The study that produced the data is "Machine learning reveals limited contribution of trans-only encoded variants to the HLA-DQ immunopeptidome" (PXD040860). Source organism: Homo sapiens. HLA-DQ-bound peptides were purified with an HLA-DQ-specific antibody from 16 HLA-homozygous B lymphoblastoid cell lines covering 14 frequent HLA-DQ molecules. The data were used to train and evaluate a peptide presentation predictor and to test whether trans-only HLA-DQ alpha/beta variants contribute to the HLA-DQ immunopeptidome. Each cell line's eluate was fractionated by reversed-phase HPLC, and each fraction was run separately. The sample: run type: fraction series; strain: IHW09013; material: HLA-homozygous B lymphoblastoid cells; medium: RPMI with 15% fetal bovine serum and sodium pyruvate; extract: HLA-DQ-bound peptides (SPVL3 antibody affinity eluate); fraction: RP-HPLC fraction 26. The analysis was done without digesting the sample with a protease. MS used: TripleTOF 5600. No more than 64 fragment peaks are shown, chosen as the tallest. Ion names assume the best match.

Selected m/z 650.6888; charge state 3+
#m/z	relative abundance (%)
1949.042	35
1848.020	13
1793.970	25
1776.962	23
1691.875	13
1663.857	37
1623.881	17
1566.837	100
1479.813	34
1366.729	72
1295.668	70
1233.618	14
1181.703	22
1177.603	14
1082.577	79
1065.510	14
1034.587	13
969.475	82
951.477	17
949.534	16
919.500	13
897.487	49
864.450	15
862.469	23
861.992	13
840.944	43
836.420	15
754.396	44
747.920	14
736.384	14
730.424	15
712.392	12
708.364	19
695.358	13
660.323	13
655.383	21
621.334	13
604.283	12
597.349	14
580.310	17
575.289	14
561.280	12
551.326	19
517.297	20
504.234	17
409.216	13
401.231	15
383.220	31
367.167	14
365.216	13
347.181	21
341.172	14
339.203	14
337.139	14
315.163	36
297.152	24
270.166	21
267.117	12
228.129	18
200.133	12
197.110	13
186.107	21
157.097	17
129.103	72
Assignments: 129.103 (a(2)), 157.097 (b(2)), 504.234 (y(4)), 655.383 (b(7)), 736.384 (y(6)-H2O), 754.396 (y(6)), 836.420 (b(16)-NH3(2+)), 840.944 (y(15)(2+)), 864.450 (y(7)-H2O), 897.487 (y(16)(2+)), 951.477 (y(8)-H2O), 969.475 (y(8)), 1065.510 (y(9)-NH3), 1082.577 (y(9)), 1295.668 (y(11)), 1366.729 (y(12)), 1479.813 (y(13)), 1566.837 (y(14)), 1663.857 (y(15)-NH3), 1776.962 (y(16)-NH3), 1793.970 (y(16))
Possible peptides: {"GVLNSLANVLSQHLNQKD": 0.99}
Modified residues: none | Elemental formula: C83H140N26O28 | Monoisotopic mass: 1949.0330 Da | Precursor mass error: +5.9 ppm | Intensity explained: 54% | Backbone bonds with an ion: 10 of 17 | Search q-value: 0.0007 | Protein match: HLA class II histocompatibility antigen, DM beta chain (HLA-DMB, P28068) | Species: Homo sapiens